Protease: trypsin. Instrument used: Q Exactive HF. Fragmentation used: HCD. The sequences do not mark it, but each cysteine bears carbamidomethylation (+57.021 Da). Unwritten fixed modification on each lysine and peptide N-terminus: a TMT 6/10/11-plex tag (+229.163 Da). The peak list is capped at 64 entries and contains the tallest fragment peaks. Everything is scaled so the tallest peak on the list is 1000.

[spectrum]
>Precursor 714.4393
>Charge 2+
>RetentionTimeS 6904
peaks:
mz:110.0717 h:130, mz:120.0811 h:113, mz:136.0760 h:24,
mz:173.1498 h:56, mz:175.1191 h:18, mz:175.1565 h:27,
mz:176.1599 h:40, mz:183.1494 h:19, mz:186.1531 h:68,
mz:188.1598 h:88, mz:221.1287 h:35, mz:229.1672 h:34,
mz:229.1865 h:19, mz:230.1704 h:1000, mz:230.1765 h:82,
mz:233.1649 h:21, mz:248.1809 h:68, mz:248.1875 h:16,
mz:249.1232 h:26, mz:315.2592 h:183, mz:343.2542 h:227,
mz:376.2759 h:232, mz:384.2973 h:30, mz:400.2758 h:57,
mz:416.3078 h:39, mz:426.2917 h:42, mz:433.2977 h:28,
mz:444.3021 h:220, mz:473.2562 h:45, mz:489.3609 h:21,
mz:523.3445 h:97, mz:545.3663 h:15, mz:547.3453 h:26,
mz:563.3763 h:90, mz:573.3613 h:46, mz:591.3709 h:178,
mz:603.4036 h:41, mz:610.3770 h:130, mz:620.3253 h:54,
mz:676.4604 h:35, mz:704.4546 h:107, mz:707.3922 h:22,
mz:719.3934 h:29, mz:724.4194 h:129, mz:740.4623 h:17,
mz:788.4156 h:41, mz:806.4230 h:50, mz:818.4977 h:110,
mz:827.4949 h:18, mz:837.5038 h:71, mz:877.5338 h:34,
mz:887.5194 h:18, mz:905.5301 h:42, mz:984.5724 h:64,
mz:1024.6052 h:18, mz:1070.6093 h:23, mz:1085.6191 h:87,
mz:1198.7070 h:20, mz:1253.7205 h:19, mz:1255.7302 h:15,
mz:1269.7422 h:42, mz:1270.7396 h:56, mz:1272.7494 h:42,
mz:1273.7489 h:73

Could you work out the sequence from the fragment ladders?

The neutral mass of the precursor (m/z 714.4393, 2+) is 1426.864 Da.

y ladder (C-terminus first), start = water + proton (19.018):
y1 376.2759: +357.2581 = K(+229.16)
y2 523.3445: +147.0686 = F
y3 610.3770: +87.0325 = S
y4 724.4194: +114.0424 = N
y5 837.5038: +113.0844 = L/I
y6 984.5724: +147.0686 = F
y7 1085.6191: +101.0467 = T
Step from the final y ion to the whole peptide (MH+): 342.25 = L/I with the terminal +229.16

The b-ion series, read from the N-terminus, with a start of 1.007 (one proton):
b1 343.2542: +342.2469 = L/I with the terminal +229.16
b2 444.3021: +101.0479 = T
b3 591.3709: +147.0688 = F
b4 704.4546: +113.0837 = L/I
b5 818.4977: +114.0431 = N
b6 905.5301: +87.0324 = S
Going from the last b ion to the whole peptide (MH+ minus water): 504.33 = tentatively F + K(+229.16), order unknown

Match = LTFLNSFK, mass (calc.) = 1426.859 Da. These steps cannot tell L from I.

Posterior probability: 99%
Peak annotations:
| m/z | ion |
|---|---|
| 376.28 | y1 +K |
| 523.34 | y2 +F |
| 610.38 | y3 +S |
| 724.42 | y4 +N |
| 837.50 | y5 +L |
| 984.57 | y6 +F |
| 1085.62 | y7 +T |
| 343.25 | b1 +L |
| 444.30 | b2 +T |
| 591.37 | b3 +F |
| 704.45 | b4 +L |
| 818.50 | b5 +N |
| 905.53 | b6 +S |
| 707.39 | y4-NH3 |
| 426.29 | b2-H2O |
| 573.36 | b3-H2O |
| 887.52 | b6-H2O |
| 315.26 | a1 |
| 416.31 | a2 |
| 563.38 | a3 |
| 676.46 | a4 |
| 877.53 | a6 |
| 221.13 | TF-CO internal |
| 249.12 | TF internal |
| 120.08 | immonium F |
| 230.17 | intact tag |